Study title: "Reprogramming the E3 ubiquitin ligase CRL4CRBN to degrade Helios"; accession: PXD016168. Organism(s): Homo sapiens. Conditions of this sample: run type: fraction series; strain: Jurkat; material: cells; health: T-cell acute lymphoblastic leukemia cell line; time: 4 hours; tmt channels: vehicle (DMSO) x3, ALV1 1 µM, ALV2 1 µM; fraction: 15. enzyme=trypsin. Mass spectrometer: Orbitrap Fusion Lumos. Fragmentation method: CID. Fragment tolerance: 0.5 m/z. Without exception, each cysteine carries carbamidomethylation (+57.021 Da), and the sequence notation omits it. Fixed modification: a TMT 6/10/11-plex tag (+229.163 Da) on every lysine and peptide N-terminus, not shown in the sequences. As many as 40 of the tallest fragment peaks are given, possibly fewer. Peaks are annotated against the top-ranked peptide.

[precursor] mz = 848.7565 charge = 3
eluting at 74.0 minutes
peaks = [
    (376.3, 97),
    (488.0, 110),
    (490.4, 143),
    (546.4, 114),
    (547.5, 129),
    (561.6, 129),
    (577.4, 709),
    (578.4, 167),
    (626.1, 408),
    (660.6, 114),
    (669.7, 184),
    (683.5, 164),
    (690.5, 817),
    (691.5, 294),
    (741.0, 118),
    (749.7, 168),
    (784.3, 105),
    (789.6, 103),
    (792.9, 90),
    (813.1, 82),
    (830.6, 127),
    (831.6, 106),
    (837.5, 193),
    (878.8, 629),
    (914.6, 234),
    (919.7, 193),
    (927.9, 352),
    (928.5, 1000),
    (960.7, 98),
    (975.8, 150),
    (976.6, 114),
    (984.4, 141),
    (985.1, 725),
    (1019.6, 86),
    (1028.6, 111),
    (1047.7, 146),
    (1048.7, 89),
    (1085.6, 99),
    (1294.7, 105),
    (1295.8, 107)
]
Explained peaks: 376.3 is y1; 490.4 is y2; 577.4 is y3; 690.5 is y4; 789.6 is y5; 960.7 is y7; 1047.7 is y8; 1294.7 is y10; 546.4 is b4; 683.5 is b5; 830.6 is b6; 488.0 is b8²⁺; 561.6 is b9²⁺; 626.1 is b10²⁺; 669.7 is b11²⁺; 749.7 is b12²⁺; 792.9 is b13²⁺; 878.8 is b15²⁺; 927.9 is b16²⁺; 984.4 is b17²⁺; 660.6 is b11-H2O²⁺; 578.4 is y3 iso1; 691.5 is y4 iso1; 1048.7 is y8 iso1; 1295.8 is y10 iso1
Proposed sequence: GSTAHFSGFESCSNGVISNK
Confidence: 99%
Other possibilities: -
Modifications: only the fixed ones
Elemental formula: C103[13C]8H172N28[15N]2O36S
Calculated mass: 2543.2480 Da
Precursor mass error: -0.1 ppm
Explained intensity: 62%
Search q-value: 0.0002
Protein: Ran-binding protein 9 (RANBP9, Q96S59)
Position in protein: 502-521
Observed mass: 2543.248 Da